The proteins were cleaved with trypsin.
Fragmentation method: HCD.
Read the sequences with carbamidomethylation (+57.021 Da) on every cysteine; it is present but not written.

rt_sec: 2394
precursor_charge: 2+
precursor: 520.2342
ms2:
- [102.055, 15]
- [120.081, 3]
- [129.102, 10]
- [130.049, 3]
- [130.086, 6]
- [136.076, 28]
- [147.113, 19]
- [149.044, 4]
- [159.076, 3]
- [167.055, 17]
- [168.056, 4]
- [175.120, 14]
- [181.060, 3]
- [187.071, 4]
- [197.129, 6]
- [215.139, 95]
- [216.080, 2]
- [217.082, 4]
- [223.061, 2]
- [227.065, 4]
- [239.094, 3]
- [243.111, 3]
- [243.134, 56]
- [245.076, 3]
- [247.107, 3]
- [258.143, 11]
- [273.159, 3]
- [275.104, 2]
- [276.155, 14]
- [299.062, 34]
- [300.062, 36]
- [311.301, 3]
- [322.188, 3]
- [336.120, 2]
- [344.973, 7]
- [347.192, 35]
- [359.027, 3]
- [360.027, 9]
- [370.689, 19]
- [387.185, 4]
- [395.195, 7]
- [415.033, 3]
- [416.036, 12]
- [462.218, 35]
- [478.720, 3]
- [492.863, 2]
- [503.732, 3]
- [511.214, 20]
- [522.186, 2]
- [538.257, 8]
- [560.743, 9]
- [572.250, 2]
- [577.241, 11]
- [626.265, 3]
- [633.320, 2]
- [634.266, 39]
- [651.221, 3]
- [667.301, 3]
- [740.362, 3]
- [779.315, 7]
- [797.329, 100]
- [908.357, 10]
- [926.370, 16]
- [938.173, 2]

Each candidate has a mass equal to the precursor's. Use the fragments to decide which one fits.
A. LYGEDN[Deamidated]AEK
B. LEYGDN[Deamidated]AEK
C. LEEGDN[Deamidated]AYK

Selected: B, LEYGDN[Deamidated]AEK.

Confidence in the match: near certain, 99%
Peak annotations: 102.055 (Imm-E), 129.102 (y1-H2O), 130.086 (y1-NH3), 136.076 (Imm-Y), 147.113 (y1), 159.076 (int N[Deamidated]A-CO), 187.071 (int N[Deamidated]A), 215.139 (a2), 243.134 (b2), 258.143 (y2-H2O), 276.155 (y2), 336.120 (int YGD), 347.192 (y3), 462.218 (y4), 577.241 (y5), 634.266 (y6), 779.315 (y7-H2O), 797.329 (y7), 908.357 (y8-H2O), 926.370 (y8)